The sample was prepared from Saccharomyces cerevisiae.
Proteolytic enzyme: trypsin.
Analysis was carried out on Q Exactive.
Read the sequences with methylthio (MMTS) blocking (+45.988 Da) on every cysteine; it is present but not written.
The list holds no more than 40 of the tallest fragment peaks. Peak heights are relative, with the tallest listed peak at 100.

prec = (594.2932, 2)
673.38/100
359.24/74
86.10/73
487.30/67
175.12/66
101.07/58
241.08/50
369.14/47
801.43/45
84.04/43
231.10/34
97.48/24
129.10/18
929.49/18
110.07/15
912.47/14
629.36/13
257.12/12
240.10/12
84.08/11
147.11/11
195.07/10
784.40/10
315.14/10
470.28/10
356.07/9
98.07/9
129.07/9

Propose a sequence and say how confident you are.
  EEQQWQAIR: 99%

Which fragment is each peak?
84.04 is imm. E-H2O | 86.10 is imm. L/I | 101.07 is imm. Q | 175.12 is y1 | 231.10 is a2 | 241.08 is b2-H2O | 257.12 is int QQ | 315.14 is int QW | 359.24 is y3 | 369.14 is b3-H2O | 470.28 is y4-NH3 | 487.30 is y4 | 673.38 is y5 | 784.40 is y6-NH3 | 801.43 is y6 | 912.47 is y7-NH3 | 929.49 is y7

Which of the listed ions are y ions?
y1, y3, y4, y5, y6 and y7.

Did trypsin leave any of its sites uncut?
None were missed.

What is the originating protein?
Oxygen-dependent coproporphyrinogen-III oxidase (HEM13, P11353), residues 254 to 262.

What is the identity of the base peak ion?
Peak m/z 673.38 -> y5: the last 5 residues (WQAIR), charge 1+.